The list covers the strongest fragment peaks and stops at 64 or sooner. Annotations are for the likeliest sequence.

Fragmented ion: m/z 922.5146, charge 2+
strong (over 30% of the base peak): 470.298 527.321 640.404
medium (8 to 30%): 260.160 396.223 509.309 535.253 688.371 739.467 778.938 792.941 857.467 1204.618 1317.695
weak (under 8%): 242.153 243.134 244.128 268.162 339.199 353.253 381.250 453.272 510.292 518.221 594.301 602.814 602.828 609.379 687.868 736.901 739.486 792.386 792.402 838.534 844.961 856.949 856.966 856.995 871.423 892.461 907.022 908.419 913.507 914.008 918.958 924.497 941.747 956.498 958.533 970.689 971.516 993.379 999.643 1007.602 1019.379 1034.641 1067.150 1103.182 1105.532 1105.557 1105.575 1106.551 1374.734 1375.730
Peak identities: 260.160 -> y2 +QL, 470.298 -> y4 +PI, 527.321 -> y5 +G, 640.404 -> y6 +L, 739.467 -> y7 +V, 838.534 -> y8 +V, 244.128 -> b3 +VGS, 535.253 -> b5 +YQ, 792.386 -> b7 +EK, 1105.557 -> b10 +VDV, 1204.618 -> b11 +V, 602.814 -> b11(2+), 1317.695 -> b12 +L, 1374.734 -> b13 +G, 687.868 -> b13(2+), 792.941 -> b15(2+) +PI, 856.966 -> b16(2+) +Q, 243.134 -> y2-NH3, 453.272 -> y4-NH3, 510.292 -> y5-NH3, 1034.641 -> y10-H2O, 518.221 -> b5-NH3, 594.301 -> b11-NH3(2+), 913.507 -> precursor-H2O(2+), 914.008 -> precursor-NH3(2+), 381.250 -> internal LGPI, 396.223 -> internal GPIQ
Proposed sequence: VGSYQEKVDVVLGPIQL - 0.99
Share of listed intensity explained: 66% | Cleavages seen: 10 of 16 | Protein: Scavenger receptor cysteine-rich domain-containing protein DMBT1 (Dmbt1, Q60997) | Protein positions: 2004-2020 | Organism: Mus musculus

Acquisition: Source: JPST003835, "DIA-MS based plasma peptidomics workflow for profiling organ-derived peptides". The sample was taken from Mus musculus. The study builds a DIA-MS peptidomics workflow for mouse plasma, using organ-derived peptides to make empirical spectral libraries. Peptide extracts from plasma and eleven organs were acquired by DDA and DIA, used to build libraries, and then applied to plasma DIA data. Conditions of this sample: material: pancreas; extract: endogenous peptide extract. No enzymatic digestion preceded the measurement of these peptides. Analysis was carried out on timsTOF HT.